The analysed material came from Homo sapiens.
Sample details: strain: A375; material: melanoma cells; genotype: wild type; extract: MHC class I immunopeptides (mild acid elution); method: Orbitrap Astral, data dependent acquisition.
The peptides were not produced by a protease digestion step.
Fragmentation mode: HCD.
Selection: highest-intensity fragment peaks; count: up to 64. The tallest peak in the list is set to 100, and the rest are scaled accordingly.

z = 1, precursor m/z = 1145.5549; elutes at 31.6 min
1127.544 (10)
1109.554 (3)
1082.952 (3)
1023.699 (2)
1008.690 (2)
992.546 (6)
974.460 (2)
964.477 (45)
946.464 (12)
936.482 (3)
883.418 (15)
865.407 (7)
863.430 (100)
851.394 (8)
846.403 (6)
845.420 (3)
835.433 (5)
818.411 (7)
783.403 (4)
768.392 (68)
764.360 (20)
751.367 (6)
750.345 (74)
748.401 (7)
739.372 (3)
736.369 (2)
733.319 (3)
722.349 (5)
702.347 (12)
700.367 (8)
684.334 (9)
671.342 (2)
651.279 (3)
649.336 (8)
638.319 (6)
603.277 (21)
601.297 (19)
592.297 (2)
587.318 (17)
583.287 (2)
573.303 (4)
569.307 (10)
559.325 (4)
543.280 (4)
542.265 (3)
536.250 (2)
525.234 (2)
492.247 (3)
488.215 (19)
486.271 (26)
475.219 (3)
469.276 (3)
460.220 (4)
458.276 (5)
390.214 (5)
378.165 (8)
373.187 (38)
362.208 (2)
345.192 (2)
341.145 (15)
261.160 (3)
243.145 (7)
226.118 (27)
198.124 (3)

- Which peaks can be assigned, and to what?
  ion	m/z
int. PQ-CO	198.124
int. PQ	226.118
int. FL	261.160
int. DPQ	341.145
int. FLT	362.208
int. PQF	373.187
b3	378.165
b4	475.219
int. PQFL	486.271
int. DPQF	488.215
y4	543.280
int. PQFLT	587.318
b5	603.277
y5	671.342
a6	722.349
b6-NH3	733.319
b6	750.345
y6-NH3	751.367
y6	768.392
a7	835.433
b7-H2O	845.420
b7-NH3	846.403
b7	863.430
y7-H2O	865.407
y7	883.418
a8	936.482
b8-H2O	946.464
b8	964.477
parent-H2O	1127.544

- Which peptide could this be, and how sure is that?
  YVDPQFLTY
Chance of being right: 0.99

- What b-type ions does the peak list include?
  b3, b4, b5, b6, b7 and b8.